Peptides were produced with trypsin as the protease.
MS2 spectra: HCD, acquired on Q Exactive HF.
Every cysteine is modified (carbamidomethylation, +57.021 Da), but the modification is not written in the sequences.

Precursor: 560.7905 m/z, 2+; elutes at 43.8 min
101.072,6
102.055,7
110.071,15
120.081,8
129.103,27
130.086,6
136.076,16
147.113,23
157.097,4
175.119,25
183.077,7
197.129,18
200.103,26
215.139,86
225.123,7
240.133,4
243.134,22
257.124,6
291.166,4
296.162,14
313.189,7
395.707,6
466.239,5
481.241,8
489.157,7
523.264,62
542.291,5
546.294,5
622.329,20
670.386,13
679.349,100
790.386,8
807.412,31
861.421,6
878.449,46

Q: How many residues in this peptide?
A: It contains 11 residues.

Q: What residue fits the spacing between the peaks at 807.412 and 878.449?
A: Difference 71.037, in line with alanine (A) (residue mass 71.037).

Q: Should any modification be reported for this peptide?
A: No, none to report.

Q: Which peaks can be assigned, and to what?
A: 679.349 (y7), 215.139 (a2), 523.264 (y5), 878.449 (y9), 807.412 (y8), 129.103 (internal GV-CO), 200.103 (internal AQ), 175.119 (y1), 243.134 (b2), 622.329 (y6), 136.076 (imm. Y), 296.162 (b3-H2O), 790.386 (y8-NH3), 481.241 (b5-H2O), 102.055 (a1), 225.123 (b2-H2O), 313.189 (internal IAQ), 101.072 (imm. Q), 257.124 (internal AQG), 861.421 (y9-NH3), 466.239 (y4), 157.097 (internal GV)

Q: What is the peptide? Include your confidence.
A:
#1 EIAQGVGGYAR - 0.99

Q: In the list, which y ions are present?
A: y1, y4, y5, y6, y7, y8 and y9.

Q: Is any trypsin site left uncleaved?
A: None present.